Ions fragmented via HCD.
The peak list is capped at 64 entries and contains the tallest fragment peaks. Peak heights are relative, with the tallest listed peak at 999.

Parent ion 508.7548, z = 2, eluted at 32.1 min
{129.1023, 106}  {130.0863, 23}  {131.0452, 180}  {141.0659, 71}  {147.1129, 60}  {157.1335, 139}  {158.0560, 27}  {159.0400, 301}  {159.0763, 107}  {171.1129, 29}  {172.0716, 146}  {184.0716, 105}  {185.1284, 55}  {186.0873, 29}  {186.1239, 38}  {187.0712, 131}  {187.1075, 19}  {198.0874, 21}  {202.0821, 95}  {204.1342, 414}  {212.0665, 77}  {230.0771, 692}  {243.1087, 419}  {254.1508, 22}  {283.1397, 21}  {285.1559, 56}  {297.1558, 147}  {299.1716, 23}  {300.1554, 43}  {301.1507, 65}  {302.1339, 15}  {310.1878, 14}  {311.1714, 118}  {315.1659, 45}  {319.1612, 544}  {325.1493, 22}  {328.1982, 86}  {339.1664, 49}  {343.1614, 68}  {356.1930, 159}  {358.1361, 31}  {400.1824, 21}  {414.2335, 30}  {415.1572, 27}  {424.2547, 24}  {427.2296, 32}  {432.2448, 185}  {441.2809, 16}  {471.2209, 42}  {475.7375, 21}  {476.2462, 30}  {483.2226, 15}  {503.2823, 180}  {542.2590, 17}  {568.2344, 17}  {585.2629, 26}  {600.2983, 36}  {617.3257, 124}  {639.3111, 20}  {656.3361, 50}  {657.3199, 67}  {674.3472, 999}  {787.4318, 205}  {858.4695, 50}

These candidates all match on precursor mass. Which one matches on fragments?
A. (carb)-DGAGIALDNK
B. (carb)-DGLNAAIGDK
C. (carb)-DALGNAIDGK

C, namely (carb)-DALGNAIDGK.

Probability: 99%
Interpreted peaks: y1-H2O = 129.1023; y1-NH3 = 130.0863; a1 = 131.0452; y1 = 147.1129; AL-CO internal = 157.1335; b1 = 159.0400; LG internal = 171.1129; GN internal = 172.0716; AL internal = 185.1284; NA internal = 186.0873; y2-H2O = 186.1239; y2-NH3 = 187.1075; a2 = 202.0821; y2 = 204.1342; b2-H2O = 212.0665; b2 = 230.0771; GNA internal = 243.1087; LGN internal = 285.1559; NAI internal = 299.1716; AID internal = 300.1554; y3-H2O = 301.1507; y3-NH3 = 302.1339; a3 = 315.1659; y3 = 319.1612; b3-H2O = 325.1493; b3 = 343.1614; ALGN internal = 356.1930; b4 = 400.1824; y4-H2O = 414.2335; y4 = 432.2448; y5 = 503.2823; b6-NH3 = 568.2344; b6 = 585.2629; y6-NH3 = 600.2983; y6 = 617.3257; y7-H2O = 656.3361; y7-NH3 = 657.3199; y7 = 674.3472; y8 = 787.4318; y9 = 858.4695